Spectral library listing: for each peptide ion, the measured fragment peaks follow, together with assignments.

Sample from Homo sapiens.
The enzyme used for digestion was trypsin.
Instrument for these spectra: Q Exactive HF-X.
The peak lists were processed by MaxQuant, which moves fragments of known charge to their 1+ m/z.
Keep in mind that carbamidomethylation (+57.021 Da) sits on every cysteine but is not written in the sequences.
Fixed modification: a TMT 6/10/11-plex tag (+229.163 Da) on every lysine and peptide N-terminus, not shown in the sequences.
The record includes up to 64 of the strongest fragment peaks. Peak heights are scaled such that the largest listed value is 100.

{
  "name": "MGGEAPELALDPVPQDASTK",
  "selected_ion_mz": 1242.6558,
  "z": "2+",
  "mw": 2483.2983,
  "masses": [169.1339, 173.1500, 175.1567, 176.1600, 186.1533, 188.1600, 197.1289, 199.1081, 226.1191, 227.1031, 230.1707, 298.1405, 313.2458, 333.2164, 340.1873, 341.1462, 361.2113, 376.2765, 411.2270, 412.1834, 418.2327, 447.2597, 475.2547, 477.3243, 524.3087, 564.3568, 576.3025, 604.2975, 617.3833, 635.3940, 639.3362, 647.3397, 675.3347, 710.3726, 746.3694, 750.4214, 772.3873, 818.4062, 821.4152, 873.4357, 878.4803, 901.4307, 940.4999, 957.5217, 975.5333, 986.5206, 1014.5159, 1057.5568, 1074.6022, 1085.5522, 1153.6405, 1171.6545, 1198.6366, 1286.6801, 1295.6543, 1313.6625, 1399.7653, 1410.7169, 1470.8011, 1481.7878, 1509.7823, 1809.9817, 2466.3008, 2484.3083],
  "heights": [3.1, 5.0, 2.5, 3.9, 2.7, 3.2, 2.2, 2.0, 5.7, 7.9, 68.4, 2.2, 1.7, 11.1, 8.4, 11.8, 19.7, 29.3, 9.1, 6.4, 9.8, 2.1, 10.5, 19.7, 2.4, 21.3, 19.9, 69.9, 1.8, 49.9, 8.4, 17.9, 56.2, 1.7, 2.2, 12.1, 3.4, 3.5, 3.1, 7.9, 2.2, 31.3, 1.9, 5.2, 100.0, 6.2, 25.8, 2.5, 3.2, 25.6, 3.6, 48.4, 11.1, 6.8, 3.9, 44.1, 3.3, 1.9, 2.8, 2.6, 7.2, 2.5, 1.9, 12.2],
  "label": ["internal PV-CO", "", "", "", "", "", "internal PV", "internal PE-CO", "internal PQ", "internal PE", "whole tag", "internal EAP", "", "a1", "internal PEL", "internal PQD", "b1", "y1", "internal APEL", "internal PQDA", "b2", "a3", "b3", "y2", "internal PELAL", "y3", "a4", "b4", "y4-H2O", "y4", "internal PELALD", "a5", "b5", "", "", "y5", "b6", "", "", "a7", "y6", "b7", "", "y7-H2O", "y7", "a8", "b8", "a9", "y8", "b9", "y9-H2O", "y9", "b10", "y10", "b11-H2O", "b11", "y11", "b12", "y12", "a13", "b13", "y15", "", "parent"]
}
Confidence: very strong

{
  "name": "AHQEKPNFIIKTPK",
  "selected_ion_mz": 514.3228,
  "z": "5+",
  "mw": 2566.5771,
  "masses": [101.0712, 110.0715, 120.0811, 167.0819, 173.1501, 175.1194, 184.1086, 205.6399, 212.1035, 214.5406, 219.6373, 228.1506, 230.1709, 273.2132, 288.2040, 301.2082, 313.2444, 330.2711, 359.1722, 376.2769, 386.2610, 410.2723, 438.2672, 459.3142, 471.3498, 473.3297, 487.3087, 538.3317, 566.3265, 574.3781, 650.3472, 667.3741, 678.3420, 693.4246, 695.3687, 712.3958, 887.5953, 890.6028, 931.6361, 964.6246, 1007.6052, 1024.6331, 1035.6024, 1044.7206, 1052.6277, 1157.8052, 1218.7017, 1235.7289, 1246.6992, 1253.7651, 1263.7233, 1304.8744, 1365.7712, 1382.7986, 1393.7687, 1410.7932, 1418.9183, 1429.8857, 1478.8553, 1515.9709, 1540.9612, 1542.8827, 1873.2297, 2002.2722],
  "heights": [12.0, 12.4, 10.8, 3.4, 3.3, 8.0, 3.5, 18.1, 16.6, 4.0, 6.4, 15.9, 100.0, 6.2, 20.3, 19.0, 6.4, 8.4, 8.0, 15.0, 12.8, 9.8, 38.9, 3.4, 4.5, 42.3, 7.6, 7.6, 33.6, 10.4, 3.7, 7.3, 3.4, 3.2, 31.3, 3.6, 4.4, 3.5, 34.0, 8.4, 5.6, 22.9, 7.2, 70.7, 83.6, 26.4, 5.5, 10.9, 8.0, 30.5, 42.8, 14.1, 10.1, 21.8, 3.7, 16.7, 9.6, 6.6, 3.9, 10.2, 21.7, 6.2, 7.3, 4.2],
  "label": ["immonium Q", "immonium H", "immonium F", "", "", "", "internal PN-CO", "", "internal PN", "", "b2++", "", "whole tag", "a1", "", "b1", "", "", "internal PNF", "y1", "", "a2", "b2", "internal KT", "internal IK", "y2", "internal EK", "a3", "b3", "y3", "", "a4", "b4-NH3", "", "b4", "", "", "", "y4", "", "", "a5", "b5-NH3", "y5", "b5", "y6", "", "a7", "b7-NH3", "", "b7", "y7", "", "a8", "b8-NH3", "b8", "y8", "", "", "y9", "", "", "y10", "y11"]
}
Confidence: very strong

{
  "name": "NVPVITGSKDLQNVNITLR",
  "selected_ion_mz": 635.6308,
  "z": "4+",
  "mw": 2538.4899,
  "masses": [101.0712, 102.0551, 110.0715, 120.0811, 136.0760, 158.0928, 175.1194, 185.0926, 201.1239, 213.0876, 215.1395, 216.0985, 229.1190, 230.1709, 248.1815, 262.1516, 301.2444, 326.1717, 329.2395, 344.2141, 376.2767, 389.2515, 415.2876, 428.3080, 443.2828, 466.2420, 540.3369, 540.3882, 540.7434, 541.3925, 573.3580, 611.4127, 612.4304, 616.3796, 626.2731, 639.4059, 639.8857, 646.3412, 681.4518, 699.4617, 710.3400, 716.4890, 718.3945, 752.4893, 755.3165, 809.5105, 827.5214, 829.4917, 868.4009, 874.4510, 938.4506, 957.5466, 960.6617, 983.4283, 1058.7314, 1061.7122, 1080.4814, 1221.7413, 1270.8069, 1375.8179, 1469.8798, 1686.9755, 1788.0240, 1905.1119],
  "heights": [25.3, 6.5, 18.5, 22.7, 13.9, 11.4, 39.5, 14.6, 14.7, 45.3, 8.4, 12.1, 11.1, 83.7, 12.1, 7.7, 12.3, 10.1, 34.4, 26.6, 22.0, 6.8, 17.4, 84.7, 83.5, 18.8, 21.0, 8.0, 7.8, 100.0, 8.0, 9.2, 74.3, 24.5, 47.5, 61.0, 14.1, 9.8, 31.7, 27.6, 19.1, 10.0, 7.2, 10.9, 32.8, 10.3, 13.0, 14.6, 53.5, 6.6, 9.2, 8.1, 6.5, 27.2, 7.8, 8.5, 81.9, 8.1, 17.3, 43.2, 11.8, 11.3, 19.6, 9.7],
  "label": ["immonium Q", "", "", "", "", "y1-NH3", "y1", "", "", "", "", "", "", "whole tag", "", "", "", "", "", "b1", "", "y3", "a2", "", "b2", "", "b3", "", "", "", "", "a4", "", "y5", "", "b4", "", "", "", "", "", "", "", "b5", "", "", "", "y7", "", "", "", "y8", "", "", "", "", "", "", "", "", "b10", "y13", "y14", ""]
}
Confidence: very strong